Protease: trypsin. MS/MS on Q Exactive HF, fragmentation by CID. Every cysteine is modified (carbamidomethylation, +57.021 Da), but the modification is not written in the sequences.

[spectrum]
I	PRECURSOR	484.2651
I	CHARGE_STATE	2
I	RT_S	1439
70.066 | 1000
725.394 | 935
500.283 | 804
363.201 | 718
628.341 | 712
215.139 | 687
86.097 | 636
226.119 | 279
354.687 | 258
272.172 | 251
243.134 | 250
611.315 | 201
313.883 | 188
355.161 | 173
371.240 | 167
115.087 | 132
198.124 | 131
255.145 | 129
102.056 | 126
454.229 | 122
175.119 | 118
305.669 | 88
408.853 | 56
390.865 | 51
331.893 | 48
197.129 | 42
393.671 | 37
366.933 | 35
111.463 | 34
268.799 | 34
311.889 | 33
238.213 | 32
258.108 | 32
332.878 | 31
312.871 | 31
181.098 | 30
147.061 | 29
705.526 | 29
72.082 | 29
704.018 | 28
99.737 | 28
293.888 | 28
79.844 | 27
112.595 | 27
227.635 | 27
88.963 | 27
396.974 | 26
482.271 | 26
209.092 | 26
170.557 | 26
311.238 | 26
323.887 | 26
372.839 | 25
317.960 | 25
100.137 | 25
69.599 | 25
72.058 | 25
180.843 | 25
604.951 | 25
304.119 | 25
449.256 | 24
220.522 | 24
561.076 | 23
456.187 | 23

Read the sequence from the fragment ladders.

The neutral mass is 966.516 Da for the 2+ precursor at m/z 484.2651.

With water plus a proton (19.018) as the starting point, the y ladder from the C-terminus reads:
y1 175.119: +156.101 = R
y2 272.172: +97.053 = P
y3 371.240: +99.068 = V
y4 500.283: +129.043 = E
y5 628.341: +128.058 = Q
y6 725.394: +97.053 = P
Taking the last y ion from MH+ leaves 242.13 = a gap (could be E + L/I, or K + N, in either order)

Result: (242.13 Da)PQEVPR, incomplete where a mass is shown.

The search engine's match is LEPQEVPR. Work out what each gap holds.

Gap 242.13 -> LE (242.127)
The peptide's calculated mass is 966.513 Da.

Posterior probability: 99%
Fragment matches: 70.066 imm P | 725.394 y6+ | 500.283 y4+ | 363.201 y6++ | 628.341 y5+ | 215.139 a2+ | 86.097 imm L/I | 226.119 int. PQ | 354.687 y6-NH3++ | 272.172 y2+ | 243.134 b2+ | 611.315 y5-NH3+ | 355.161 int. EPQ | 371.240 y3+ | 198.124 int. PQ-CO | 255.145 y2-NH3+ | 102.056 imm E | 454.229 int. PQEV | 175.119 y1+ | 305.669 y5-H2O++ | 197.129 int. VP | 258.108 int. QE | 72.082 imm V | 482.271 y4-H2O+